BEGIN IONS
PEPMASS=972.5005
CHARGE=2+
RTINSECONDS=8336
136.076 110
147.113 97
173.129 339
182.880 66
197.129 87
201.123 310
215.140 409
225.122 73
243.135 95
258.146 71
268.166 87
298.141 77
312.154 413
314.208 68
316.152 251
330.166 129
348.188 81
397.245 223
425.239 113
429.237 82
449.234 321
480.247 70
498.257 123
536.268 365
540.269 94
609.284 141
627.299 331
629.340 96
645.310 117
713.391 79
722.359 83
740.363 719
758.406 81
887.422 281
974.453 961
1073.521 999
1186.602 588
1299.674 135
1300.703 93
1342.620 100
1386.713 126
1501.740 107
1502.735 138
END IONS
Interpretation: ELSLDSLIVSFGFSTSNK [99%]
Mods: none; Chemical formula: C87H138N20O30; Bonds covered: 14 of 17; Residues whose order the peaks leave open: E1-L2, G12-F13, S16-N17
Matched peaks: y10 at 1073.521, y9 at 974.453, y7 at 740.363, y11 at 1186.602, b3-H2O at 312.154, a2 at 215.140, y5 at 536.268, int. LS-CO at 173.129, b6-H2O at 627.299, y4 at 449.234, int. LS at 201.123, y8 at 887.422, int. SLD at 316.152, y14 iso1 at 1502.735, y12 at 1299.674, b3 at 330.166, y13 at 1386.713, b6 at 645.310, b4-H2O at 425.239, y14 at 1501.740, y1 at 147.113, b2 at 243.135, b5-H2O at 540.269, y7-H2O at 722.359, int. LSLD at 429.237, y3 at 348.188, b7 at 758.406, int. SLD-H2O at 298.141, b2-H2O at 225.122, int. LSL at 314.208

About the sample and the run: The sample derives from Streptococcus mutans serotype C. Sample conditions: material: cytoplasmic membrane; medium: Terleckyj defined medium; genotype: srtA deletion. Cleavage enzyme: trypsin. Analysis was carried out on Q Exactive HF.